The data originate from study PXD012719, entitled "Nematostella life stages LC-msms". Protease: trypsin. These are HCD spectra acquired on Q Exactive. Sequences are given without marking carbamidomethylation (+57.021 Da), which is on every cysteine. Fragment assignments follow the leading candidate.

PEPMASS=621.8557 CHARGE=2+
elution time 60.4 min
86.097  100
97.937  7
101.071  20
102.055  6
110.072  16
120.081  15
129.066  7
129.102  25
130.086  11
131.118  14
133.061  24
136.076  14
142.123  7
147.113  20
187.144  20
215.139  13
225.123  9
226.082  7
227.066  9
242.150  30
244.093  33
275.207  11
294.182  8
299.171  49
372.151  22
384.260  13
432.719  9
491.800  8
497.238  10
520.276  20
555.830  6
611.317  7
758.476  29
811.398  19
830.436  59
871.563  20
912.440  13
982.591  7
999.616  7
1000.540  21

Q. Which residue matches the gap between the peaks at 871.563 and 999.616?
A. Gap: 128.053 | Match: glutamine (Q) | Residue mass: 128.059

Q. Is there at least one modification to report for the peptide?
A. No.

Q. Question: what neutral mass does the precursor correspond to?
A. 1241.697 Da, which is the difference m/z − 1.00728 multiplied by 2.

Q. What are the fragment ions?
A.
| m/z | ion |
|---|---|
| 147.113 | y(1) |
| 275.207 | y(2) |
| 758.476 | y(7) |
| 871.563 | y(8) |
| 999.616 | y(9) |
| 244.093 | b(2) |
| 372.151 | b(3) |
| 129.102 | y(1)-H2O |
| 130.086 | y(1)-NH3 |
| 982.591 | y(9)-NH3 |
| 491.800 | y(9)-NH3++ |
| 555.830 | y(10)-NH3++ |
| 226.082 | b(2)-H2O |
| 227.066 | b(2)-NH3 |
| 299.171 | internal QLG |
| 86.097 | L/I immonium |
| 101.071 | Q immonium |

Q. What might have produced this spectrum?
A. DQQLGVDLVKK
Probability: 0.99

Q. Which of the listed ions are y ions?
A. y1, y2, y7, y8 and y9.

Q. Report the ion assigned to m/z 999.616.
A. What appears at m/z 999.616 is y(9), namely the last 9 residues (QLGVDLVKK), charge 1+.

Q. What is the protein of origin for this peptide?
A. Heat shock protein 60 (NEMVEDRAFT_v1g178049, A7RHS7), residues 470 to 480.